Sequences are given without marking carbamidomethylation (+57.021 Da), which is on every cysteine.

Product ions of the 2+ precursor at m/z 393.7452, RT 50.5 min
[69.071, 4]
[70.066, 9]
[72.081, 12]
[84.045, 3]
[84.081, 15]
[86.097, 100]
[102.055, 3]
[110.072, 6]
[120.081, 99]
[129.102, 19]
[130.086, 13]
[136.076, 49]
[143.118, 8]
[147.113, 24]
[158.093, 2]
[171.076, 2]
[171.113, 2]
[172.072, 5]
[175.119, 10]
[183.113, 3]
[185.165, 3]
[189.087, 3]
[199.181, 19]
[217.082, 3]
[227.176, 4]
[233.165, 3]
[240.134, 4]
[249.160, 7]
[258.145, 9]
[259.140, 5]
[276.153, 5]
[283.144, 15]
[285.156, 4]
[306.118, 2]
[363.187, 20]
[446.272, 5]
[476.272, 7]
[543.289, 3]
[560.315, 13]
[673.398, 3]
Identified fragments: y1 at 175.119; y4 at 446.272; y5 at 560.315; y6 at 673.398; b2 at 227.176; y1-NH3 at 158.093; y2-NH3 at 259.140; y5-NH3 at 543.289; a2 at 199.181; LNG internal at 285.156; immonium L/I at 86.097
Candidate sequences:
1) ILNGITR	low, 60%
2) LINNKGK	very low, 15%
The evidence is split between these peptides.
Neutral mass: 785.476 Da

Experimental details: Material from Staphylococcus aureus was analysed. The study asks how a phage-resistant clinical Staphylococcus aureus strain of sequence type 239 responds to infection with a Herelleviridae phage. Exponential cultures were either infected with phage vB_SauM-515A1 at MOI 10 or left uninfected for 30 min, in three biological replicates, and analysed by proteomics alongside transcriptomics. Sample conditions: strain: SA191REV (sequence type 239); material: cells; medium: LB. Digestion of the proteins employed trypsin. Instrument = Q Exactive HF.